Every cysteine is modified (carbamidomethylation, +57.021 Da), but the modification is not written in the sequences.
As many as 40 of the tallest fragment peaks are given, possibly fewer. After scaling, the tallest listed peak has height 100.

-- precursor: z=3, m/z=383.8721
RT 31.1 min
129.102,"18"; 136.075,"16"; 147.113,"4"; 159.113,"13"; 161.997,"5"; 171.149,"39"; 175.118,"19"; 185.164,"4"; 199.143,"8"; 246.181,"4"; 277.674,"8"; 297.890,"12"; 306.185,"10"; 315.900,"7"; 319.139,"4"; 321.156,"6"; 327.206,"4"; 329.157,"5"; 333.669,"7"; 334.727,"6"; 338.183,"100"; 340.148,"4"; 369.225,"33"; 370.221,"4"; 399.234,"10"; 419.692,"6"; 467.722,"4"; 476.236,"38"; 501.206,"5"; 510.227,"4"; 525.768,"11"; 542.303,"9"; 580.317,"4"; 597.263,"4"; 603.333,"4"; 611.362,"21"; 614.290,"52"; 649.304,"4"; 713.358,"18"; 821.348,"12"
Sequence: VVLGDRGDYR
ID confidence: almost certain
PTMs: none; Theoretical neutral mass: 1148.5938 Da; Mass error: +0.6 ppm; Intensity explained: 51%; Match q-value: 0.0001; Order not shown by the fragments: G4-D5, G7-D8
Peak labels:
ion	m/z
immonium Y	136.075
a2	171.149
y1	175.118
b2	199.143
y2-17	321.156
int GDR	329.157
y5^2	333.669
y2	338.183
y7^2	419.692
y8-17^2	467.722
y8^2	476.236
y4	510.227
y9^2	525.768
y5-17	649.304
y7-17	821.348

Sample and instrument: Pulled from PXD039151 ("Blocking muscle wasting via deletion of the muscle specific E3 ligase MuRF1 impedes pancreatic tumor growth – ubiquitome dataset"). The sample originates from Mus musculus. The sample: material: tibialis anterior muscle (pooled); extract: diGly (K-ε-GG) ubiquitin remnant peptide enrichment. Enzymatic digestion was performed using trypsin. Acquisition details: instrument Orbitrap Fusion Lumos, fragmentation HCD.